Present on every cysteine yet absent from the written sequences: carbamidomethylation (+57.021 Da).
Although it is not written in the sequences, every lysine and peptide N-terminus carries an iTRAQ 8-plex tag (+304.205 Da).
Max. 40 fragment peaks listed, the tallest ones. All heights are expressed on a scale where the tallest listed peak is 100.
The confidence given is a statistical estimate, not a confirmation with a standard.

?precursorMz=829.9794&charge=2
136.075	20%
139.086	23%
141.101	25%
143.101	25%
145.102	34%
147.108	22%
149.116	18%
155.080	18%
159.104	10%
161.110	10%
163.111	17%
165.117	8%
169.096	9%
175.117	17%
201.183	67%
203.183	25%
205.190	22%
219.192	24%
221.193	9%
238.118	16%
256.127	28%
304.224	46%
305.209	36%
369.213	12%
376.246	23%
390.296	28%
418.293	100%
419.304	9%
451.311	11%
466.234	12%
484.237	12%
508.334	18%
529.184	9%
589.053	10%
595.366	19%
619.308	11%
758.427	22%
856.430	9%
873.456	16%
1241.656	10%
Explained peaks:
- 418.29: b1
- 305.21: cleaved tag
- 256.13: int. PGT
- 390.30: a1
- 758.43: y4
- 136.08: imm(Y)
- 595.37: y3
- 508.33: y2
- 873.46: y5
- 238.12: int. PGT-H2O
- 369.21: int. PGTI
- 484.24: int. PGTID
- 451.31: y1
- 1241.66: y9
- 856.43: y5-NH3
- 419.30: b1 isotope
Potential peptides:
- LPGTIDYSGK 0.99
Molecular formula: C61[13C]14H123N17[15N]2O22 | Calculated mass: 1657.9500 Da | Matched intensity: 43% | Stretches of unproven order: P2-I5

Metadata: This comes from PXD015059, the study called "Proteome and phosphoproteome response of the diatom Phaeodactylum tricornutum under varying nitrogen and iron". Sample from Phaeodactylum tricornutum. Recorded for this sample: material: cells; fraction: fraction 2. Tandem mass spectra were obtained on LTQ Orbitrap Velos.